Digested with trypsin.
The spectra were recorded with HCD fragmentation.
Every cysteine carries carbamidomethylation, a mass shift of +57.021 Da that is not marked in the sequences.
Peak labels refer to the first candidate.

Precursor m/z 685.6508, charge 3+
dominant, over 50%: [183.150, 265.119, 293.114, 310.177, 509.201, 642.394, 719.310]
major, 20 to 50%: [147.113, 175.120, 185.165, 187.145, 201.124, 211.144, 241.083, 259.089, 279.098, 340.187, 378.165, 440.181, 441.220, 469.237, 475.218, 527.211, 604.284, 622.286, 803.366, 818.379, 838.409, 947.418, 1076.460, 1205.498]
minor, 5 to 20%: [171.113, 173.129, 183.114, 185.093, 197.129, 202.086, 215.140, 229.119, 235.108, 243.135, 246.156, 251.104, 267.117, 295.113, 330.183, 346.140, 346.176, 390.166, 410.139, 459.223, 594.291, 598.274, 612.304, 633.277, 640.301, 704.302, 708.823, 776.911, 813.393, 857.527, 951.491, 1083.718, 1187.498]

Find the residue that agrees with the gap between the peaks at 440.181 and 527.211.
Gap: 87.030 | Match: serine (S) | Residue mass: 87.032

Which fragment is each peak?
- y1, 147.113
- y2, 310.177
- y3, 441.220
- y4, 604.284
- y5, 719.310
- y6, 818.379
- y7, 947.418
- y8, 1076.460
- y9, 1205.498
- b2, 293.114
- b3, 440.181
- b4, 527.211
- b5, 640.301
- y9-18, 1187.498
- b4-18, 509.201
- b5-18, 622.286
- a2, 265.119
- a5, 612.304
- int SI-28, 173.129
- int SI-18, 183.114
- int IP-28, 183.150
- int SI, 201.124
- int IP, 211.144
- int LE-28, 215.140
- int EV, 229.119
- int FS, 235.108
- int LE, 243.135
- int DY-28, 251.104
- int YM-28, 267.117
- int DY, 279.098
- int YM, 295.113
- int PLE, 340.187
- int VDY, 378.165
- int DYM, 410.139
- int PLEEE, 598.274

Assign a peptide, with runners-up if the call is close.
YEFSIPLEEEVDYMYK - firm

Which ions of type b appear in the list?
b2, b3, b4 and b5.

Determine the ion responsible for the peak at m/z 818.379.
m/z 818.379 is identified as y6, representing the last 6 residues (VDYMYK), charge 1+.

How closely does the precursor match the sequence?
With a calculated m/z of 685.6483, the error comes to +3.7 ppm.

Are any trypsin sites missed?
None present.